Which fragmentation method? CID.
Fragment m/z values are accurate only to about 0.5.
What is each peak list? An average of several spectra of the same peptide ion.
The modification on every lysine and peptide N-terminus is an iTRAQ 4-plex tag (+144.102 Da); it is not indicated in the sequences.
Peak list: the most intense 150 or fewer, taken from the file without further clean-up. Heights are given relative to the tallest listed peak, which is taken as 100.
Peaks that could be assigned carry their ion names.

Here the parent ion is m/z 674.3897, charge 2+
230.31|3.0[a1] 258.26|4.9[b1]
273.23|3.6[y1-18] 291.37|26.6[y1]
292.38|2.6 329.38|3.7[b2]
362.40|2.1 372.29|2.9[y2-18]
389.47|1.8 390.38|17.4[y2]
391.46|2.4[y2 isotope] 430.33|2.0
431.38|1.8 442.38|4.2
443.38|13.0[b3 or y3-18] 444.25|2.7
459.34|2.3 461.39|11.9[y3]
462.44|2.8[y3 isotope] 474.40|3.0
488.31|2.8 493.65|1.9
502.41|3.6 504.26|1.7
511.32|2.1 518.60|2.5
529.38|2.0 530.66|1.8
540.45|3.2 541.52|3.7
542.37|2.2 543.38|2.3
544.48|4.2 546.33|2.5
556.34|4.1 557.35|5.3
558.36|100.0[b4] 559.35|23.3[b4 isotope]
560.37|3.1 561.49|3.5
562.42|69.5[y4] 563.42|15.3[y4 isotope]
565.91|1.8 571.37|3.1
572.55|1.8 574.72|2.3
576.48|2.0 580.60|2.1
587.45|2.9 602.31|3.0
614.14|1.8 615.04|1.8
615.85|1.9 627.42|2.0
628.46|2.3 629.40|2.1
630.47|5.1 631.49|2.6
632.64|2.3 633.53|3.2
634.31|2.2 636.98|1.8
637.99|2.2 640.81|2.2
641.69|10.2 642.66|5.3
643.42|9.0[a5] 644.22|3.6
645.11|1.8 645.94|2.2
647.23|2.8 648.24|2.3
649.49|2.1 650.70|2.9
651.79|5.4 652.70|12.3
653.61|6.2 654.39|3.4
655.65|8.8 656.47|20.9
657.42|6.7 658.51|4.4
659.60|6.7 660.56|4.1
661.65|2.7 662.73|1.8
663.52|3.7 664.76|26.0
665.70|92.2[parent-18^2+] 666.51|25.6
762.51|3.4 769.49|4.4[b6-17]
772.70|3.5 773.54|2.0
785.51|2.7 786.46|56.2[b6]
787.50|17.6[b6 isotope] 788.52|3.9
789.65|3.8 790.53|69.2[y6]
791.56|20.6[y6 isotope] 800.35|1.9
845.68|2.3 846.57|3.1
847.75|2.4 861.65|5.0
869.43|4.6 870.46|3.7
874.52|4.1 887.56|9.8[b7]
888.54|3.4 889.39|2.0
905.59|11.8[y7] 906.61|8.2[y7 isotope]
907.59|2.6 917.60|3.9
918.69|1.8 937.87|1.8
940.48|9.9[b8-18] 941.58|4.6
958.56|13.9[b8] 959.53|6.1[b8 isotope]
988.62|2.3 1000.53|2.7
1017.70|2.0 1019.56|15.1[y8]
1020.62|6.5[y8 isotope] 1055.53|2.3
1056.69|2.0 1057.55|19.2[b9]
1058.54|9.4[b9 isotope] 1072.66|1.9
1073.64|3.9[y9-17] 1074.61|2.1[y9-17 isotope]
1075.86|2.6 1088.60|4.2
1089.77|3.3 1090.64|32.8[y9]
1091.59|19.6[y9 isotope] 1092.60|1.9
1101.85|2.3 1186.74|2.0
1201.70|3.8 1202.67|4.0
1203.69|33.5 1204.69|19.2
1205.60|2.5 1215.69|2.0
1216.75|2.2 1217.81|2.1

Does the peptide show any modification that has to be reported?
None to report.

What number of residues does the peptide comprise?
A total of 10 residues.

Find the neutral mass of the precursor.
1346.765 Da, found by subtracting 1.00728 from the m/z and multiplying the difference by 2.

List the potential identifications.
LANDIDTAVK 99%

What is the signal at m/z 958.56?
The peak at m/z 958.56 is assigned to b8, which represents the first 8 residues (LANDIDTA), charge 1+.

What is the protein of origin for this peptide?
ATP-dependent zinc metalloprotease FTSH 8, chloroplastic (FTSH8, Q8W585), residues 607 to 616.

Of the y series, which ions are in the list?
y1, y2, y3, y4, y6, y7, y8 and y9.